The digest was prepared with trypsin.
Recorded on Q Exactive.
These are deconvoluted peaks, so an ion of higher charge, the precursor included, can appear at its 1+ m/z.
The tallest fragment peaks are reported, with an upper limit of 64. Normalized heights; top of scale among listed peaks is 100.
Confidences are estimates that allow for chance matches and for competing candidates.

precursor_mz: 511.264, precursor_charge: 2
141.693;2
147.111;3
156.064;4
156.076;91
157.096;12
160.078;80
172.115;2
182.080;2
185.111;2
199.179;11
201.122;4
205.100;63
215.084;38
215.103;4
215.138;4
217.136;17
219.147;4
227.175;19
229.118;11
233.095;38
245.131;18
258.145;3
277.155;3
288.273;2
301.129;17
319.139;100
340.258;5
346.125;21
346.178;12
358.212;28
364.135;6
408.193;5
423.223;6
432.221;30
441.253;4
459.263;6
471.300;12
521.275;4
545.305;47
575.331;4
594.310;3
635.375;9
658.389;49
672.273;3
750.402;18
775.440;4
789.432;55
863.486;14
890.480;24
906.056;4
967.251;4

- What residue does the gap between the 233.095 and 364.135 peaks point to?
  Gap 131.040: methionine (M), residue mass 131.040.

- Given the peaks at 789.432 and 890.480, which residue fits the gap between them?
  Here the gap is 101.048, a match for threonine (T) with its residue mass of 101.048.

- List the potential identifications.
  MTMLLLYH (high)

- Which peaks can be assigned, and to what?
  319.139 y2, 156.076 y1, 205.100 a2, 789.432 y6, 658.389 y5, 545.305 y4, 233.095 b2, 215.084 b2-H2O, 432.221 y3, 358.212 int(MLL), 890.480 y7, 346.125 b3-H2O, 227.175 int(LL), 245.131 int(ML), 301.129 y2-H2O, 217.136 int(ML-CO), 346.178 int(TML), 471.300 int(MLLL), 199.179 int(LL-CO), 364.135 b3, 459.263 int(TMLL), 340.258 int(LLL), 277.155 int(LY)